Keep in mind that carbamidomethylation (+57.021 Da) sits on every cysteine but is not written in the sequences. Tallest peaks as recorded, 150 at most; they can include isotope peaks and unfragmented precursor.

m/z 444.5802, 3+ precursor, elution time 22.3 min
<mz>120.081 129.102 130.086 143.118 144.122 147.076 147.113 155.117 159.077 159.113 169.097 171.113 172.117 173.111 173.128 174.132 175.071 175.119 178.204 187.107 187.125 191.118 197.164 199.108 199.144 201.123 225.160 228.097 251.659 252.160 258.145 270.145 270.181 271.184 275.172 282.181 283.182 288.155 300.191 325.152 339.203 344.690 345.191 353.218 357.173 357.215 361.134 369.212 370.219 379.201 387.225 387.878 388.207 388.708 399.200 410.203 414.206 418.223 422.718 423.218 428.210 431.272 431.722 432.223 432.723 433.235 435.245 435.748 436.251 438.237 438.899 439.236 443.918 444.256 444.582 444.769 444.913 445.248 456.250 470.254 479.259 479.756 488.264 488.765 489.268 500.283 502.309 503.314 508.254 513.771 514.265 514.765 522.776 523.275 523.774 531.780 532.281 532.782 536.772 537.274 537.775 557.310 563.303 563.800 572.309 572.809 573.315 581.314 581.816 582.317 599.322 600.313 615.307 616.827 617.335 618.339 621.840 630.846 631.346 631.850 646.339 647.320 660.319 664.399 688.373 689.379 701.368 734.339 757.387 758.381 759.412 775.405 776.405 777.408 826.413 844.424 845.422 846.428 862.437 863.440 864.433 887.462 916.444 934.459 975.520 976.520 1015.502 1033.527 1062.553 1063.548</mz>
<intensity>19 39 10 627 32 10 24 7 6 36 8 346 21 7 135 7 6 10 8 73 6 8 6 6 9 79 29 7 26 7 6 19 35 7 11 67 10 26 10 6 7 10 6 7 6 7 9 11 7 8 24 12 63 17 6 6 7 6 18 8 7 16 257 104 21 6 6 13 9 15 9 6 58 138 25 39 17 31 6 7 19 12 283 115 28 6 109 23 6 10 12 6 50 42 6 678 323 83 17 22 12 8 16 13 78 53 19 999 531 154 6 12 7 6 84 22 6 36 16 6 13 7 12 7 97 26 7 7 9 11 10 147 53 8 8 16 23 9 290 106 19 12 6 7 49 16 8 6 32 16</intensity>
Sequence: AVVSLSSADARQK
Confidence in the match: firm
Other candidates: n/a
PTMs: none
Monoisotopic mass: 1330.7205 Da
Explained intensity: 90%
Bond coverage: 12 of 12
Precursor neutral mass: 1330.719 Da
Order not fixed by the main ion series: none
Annotation: 147.113 (y1), 275.172 (y2), 431.272 (y3), 502.309 (y4), 251.659 (y4^2+), 617.335 (y5), 688.373 (y6), 344.690 (y6^2+), 775.405 (y7), 388.207 (y7^2+), 862.437 (y8), 431.722 (y8^2+), 975.520 (y9), 488.264 (y9^2+), 1062.553 (y10), 531.780 (y10^2+), 581.314 (y11^2+), 387.878 (y11^3+), 630.846 (y12^2+), 171.113 (b2), 270.181 (b3), 357.215 (b4), 129.102 (y1-H2O), 130.086 (y1-NH3), 258.145 (y2-NH3), 599.322 (y5-H2O), 600.313 (y5-NH3), 757.387 (y7-H2O), 758.381 (y7-NH3), 379.201 (y7-H2O^2+), 844.424 (y8-H2O), 422.718 (y8-H2O^2+), 479.259 (y9-H2O^2+), 522.776 (y10-H2O^2+), 572.309 (y11-H2O^2+), 621.840 (y12-H2O^2+), 339.203 (b4-H2O), 143.118 (a2), 444.582 (prec^3+), 147.076 (internal SS-CO), 159.077 (internal SA), 159.113 (internal VS-CO), 169.097 (internal VS-H2O), 173.128 (internal SL-CO), 175.071 (internal SS), 187.107 (internal VS), 199.144 (internal VV), 201.123 (internal SL), 270.145 (internal SLS-H2O), 282.181 (internal VSL-H2O), 288.155 (internal SLS), 300.191 (internal VSL), 361.134 (internal SSAD), 387.225 (internal VSLS), 414.206 (internal ADAR), 144.122 (a2 iso1), 172.117 (b2 iso1), 174.132 (internal SL-CO iso1), 252.160 (y4^2+ iso1), 271.184 (b3 iso1), 283.182 (internal VSL-H2O iso1), 345.191 (y6^2+ iso1), 388.708 (y7^2+ iso1), 423.218 (y8-H2O^2+ iso1), 432.223 (y8^2+ iso1), 432.723 (y8^2+ iso2), 444.913 (prec^3+ iso1), 479.756 (y9-H2O^2+ iso1), 488.765 (y9^2+ iso1), 489.268 (y9^2+ iso2), 503.314 (y4 iso1), 523.275 (y10-H2O^2+ iso1), 523.774 (y10-H2O^2+ iso2), 532.281 (y10^2+ iso1), 532.782 (y10^2+ iso2), 572.809 (y11-H2O^2+ iso1), 573.315 (y11-H2O^2+ iso2), 581.816 (y11^2+ iso1), 582.317 (y11^2+ iso2), 618.339 (y5 iso1), 631.346 (y12^2+ iso1), 631.850 (y12^2+ iso2), 689.379 (y6 iso1), 776.405 (y7 iso1), 777.408 (y7 iso2), 863.440 (y8 iso1), 976.520 (y9 iso1), 1063.548 (y10 iso1)

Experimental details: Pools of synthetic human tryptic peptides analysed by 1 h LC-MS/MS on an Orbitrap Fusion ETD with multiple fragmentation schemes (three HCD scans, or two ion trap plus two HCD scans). Recorded for this sample: run type: standard. How were the ions fragmented? By HCD. Material: synthetic peptides.